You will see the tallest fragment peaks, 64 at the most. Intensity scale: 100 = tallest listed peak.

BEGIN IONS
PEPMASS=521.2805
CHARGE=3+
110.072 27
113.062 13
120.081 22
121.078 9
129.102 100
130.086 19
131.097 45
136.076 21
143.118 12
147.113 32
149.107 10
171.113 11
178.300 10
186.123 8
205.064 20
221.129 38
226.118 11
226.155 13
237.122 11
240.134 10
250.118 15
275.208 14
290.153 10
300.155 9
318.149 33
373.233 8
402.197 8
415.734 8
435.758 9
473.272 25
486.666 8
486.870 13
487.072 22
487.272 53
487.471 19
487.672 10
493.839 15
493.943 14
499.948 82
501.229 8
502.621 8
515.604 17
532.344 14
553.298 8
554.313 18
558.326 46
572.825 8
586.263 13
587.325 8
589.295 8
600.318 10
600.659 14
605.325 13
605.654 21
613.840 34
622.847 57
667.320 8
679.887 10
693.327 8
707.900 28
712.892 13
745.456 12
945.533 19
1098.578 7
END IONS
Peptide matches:
1. M(+15.99)GIEGIAENVKEKK, probability 99%
Chemical formula: C66H116N18O23S; Theoretical neutral mass: 1560.8181 Da; Error: +1.0 ppm; Intensity explained: 48%; Bond coverage: 9 of 13; From protein: Glutamate decarboxylase 2 (GAD2, Q42472); Residues: 454-467; Protein's organism: Arabidopsis thaliana; Precursor neutral mass: 1560.820 Da; Residues the ladder does not order: G5-I6, A7-E8, N9-V10, K11-E12
Explained peaks: 129.102 -> y1-H2O; 130.086 -> y1-NH3; 147.113 -> y1; 205.064 -> b2; 275.208 -> y2; 290.153 -> a3; 300.155 -> int GIE; 318.149 -> b3; 373.233 -> y6++; 473.272 -> y8++; 499.948 -> precursor-CH4SO+++; 515.604 -> precursor-NH3+++; 532.344 -> y4; 553.298 -> b6-CH4SO; 558.326 -> y10++; 613.840 -> y11-H2O++; 622.847 -> y11++; 707.900 -> y13++; 745.456 -> y6; 945.533 -> y8

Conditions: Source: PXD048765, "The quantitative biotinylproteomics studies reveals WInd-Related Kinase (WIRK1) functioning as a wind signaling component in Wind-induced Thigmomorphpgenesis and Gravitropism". Species: Arabidopsis thaliana. Instrument for these spectra: Orbitrap Fusion Lumos.